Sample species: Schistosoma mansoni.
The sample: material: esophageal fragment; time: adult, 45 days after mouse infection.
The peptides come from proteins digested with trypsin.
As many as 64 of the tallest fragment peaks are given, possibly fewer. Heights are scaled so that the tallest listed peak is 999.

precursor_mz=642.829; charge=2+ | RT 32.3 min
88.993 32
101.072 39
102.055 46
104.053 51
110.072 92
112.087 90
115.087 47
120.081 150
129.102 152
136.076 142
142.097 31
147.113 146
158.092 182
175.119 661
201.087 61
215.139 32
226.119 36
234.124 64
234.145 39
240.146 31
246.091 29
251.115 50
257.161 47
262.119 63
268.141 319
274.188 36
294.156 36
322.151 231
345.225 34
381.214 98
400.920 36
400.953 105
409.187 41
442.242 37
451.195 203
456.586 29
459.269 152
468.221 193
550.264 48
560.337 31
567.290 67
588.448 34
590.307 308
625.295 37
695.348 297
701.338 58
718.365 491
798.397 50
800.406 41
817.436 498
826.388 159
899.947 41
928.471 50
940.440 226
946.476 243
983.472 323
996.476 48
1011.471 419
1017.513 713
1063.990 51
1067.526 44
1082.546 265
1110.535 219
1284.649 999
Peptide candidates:
* (pyro)-QRAEVQMNAVR, 99%
Modifications: cyclisation to pyroglutamate on the N-terminus; Molecular formula: C52H89N19O17S; Theoretical neutral mass: 1283.6405 Da; Explained intensity: 83%; Order not shown by the fragments: Q1-R2
Interpreted peaks: 175.119 is y1, 274.188 is y2, 345.225 is y3, 459.269 is y4, 590.307 is y5, 718.365 is y6, 817.436 is y7, 946.476 is y8, 1017.513 is y9, 268.141 is b2, 468.221 is b4, 567.290 is b5, 695.348 is b6, 826.388 is b7, 940.440 is b8, 1011.471 is b9, 1110.535 is b10, 158.092 is y1-NH3, 257.161 is y2-NH3, 442.242 is y4-NH3, 701.338 is y6-NH3, 800.406 is y7-NH3, 928.471 is y8-H2O, 251.115 is b2-NH3, 322.151 is b3-NH3, 451.195 is b4-NH3, 550.264 is b5-NH3, 240.146 is a2, 798.397 is a7, 983.472 is a9, 1082.546 is a10, 1284.649 is precursor, 201.087 is internal AE, 246.091 is internal MN, 101.072 is immonium Q, 102.055 is immonium E, 104.053 is immonium M, 112.087 is immonium R-NH3